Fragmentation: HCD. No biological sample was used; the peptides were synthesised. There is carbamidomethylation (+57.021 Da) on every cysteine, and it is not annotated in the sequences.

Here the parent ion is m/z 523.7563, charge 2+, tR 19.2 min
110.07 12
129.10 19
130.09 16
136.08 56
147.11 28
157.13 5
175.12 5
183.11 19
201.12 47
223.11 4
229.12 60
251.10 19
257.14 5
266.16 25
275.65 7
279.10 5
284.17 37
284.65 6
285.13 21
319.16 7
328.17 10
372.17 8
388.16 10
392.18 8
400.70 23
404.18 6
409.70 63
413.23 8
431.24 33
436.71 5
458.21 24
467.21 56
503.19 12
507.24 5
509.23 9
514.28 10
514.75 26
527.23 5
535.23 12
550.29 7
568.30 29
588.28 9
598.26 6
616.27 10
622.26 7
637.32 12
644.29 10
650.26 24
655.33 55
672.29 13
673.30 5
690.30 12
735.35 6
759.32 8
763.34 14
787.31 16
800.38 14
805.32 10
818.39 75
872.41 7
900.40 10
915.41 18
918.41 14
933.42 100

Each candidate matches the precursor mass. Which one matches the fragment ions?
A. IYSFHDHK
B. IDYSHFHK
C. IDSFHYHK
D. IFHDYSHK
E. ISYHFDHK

Option B. Matching b and y ions: 6 for A, 16 for B, 9 for C, 6 for D and 7 for E.

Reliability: 0.99
Assignments:
110.07 → H immonium
129.10 → y1-H2O
130.09 → y1-NH3
136.08 → Y immonium
147.11 → y1
201.12 → a2
223.11 → int(YS-CO)
229.12 → b2
251.10 → int(YS)
257.14 → int(HF-CO)
266.16 → y2-H2O
279.10 → int(DY)
284.17 → y2
284.65 → y4++
285.13 → int(HF)
319.16 → y5-H2O++
328.17 → y5++
372.17 → int(SHF)
388.16 → int(YSH)
392.18 → b3
400.70 → y6-H2O++
409.70 → y6++
413.23 → y3-H2O
431.24 → y3
458.21 → y7-H2O++
467.21 → y7++
503.19 → int(DYSH)
509.23 → int(SHFH)
514.75 → parent-H2O++
535.23 → int(YSHF)
550.29 → y4-H2O
568.30 → y4
588.28 → a5
598.26 → b5-H2O
616.27 → b5
637.32 → y5-H2O
655.33 → y5
735.35 → a6
763.34 → b6
800.38 → y6-H2O
818.39 → y6
872.41 → a7
900.40 → b7
915.41 → y7-H2O
933.42 → y7